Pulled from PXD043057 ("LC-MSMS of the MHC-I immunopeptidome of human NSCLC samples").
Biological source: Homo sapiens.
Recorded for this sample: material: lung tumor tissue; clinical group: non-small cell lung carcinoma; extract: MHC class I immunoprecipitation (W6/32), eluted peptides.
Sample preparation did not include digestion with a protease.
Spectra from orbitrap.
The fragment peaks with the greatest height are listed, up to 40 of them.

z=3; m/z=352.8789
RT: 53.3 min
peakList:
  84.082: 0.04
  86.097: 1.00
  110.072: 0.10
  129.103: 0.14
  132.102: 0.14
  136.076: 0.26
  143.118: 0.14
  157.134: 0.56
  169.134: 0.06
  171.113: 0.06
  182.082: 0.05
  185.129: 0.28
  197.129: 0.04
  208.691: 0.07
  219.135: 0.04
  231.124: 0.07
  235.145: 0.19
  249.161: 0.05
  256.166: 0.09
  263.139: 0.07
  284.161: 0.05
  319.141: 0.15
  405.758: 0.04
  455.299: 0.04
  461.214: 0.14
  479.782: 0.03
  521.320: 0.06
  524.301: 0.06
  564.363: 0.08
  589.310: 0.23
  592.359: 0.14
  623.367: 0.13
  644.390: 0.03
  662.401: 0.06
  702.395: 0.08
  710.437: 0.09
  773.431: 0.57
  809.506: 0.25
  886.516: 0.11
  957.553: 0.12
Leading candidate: VAIALKAAHY (confidence 99%)
Modified residues: none; Error: +2.0 ppm; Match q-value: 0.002; Species: Homo sapiens; Precursor neutral mass: 1055.615 Da; Order not shown by the fragments: none
Fragment assignments:
- 86.10: imm L/I
- 773.43: y7
- 157.13: internal-AI-CO
- 185.13: internal-AI
- 136.08: imm Y
- 589.31: y5
- 319.14: y2
- 143.12: a2
- 461.21: y4
- 957.55: y9
- 886.52: y8
- 110.07: imm H
- 256.17: internal-AIA
- 702.40: y6
- 171.11: b2
- 182.08: y1
- 84.08: imm K-NH3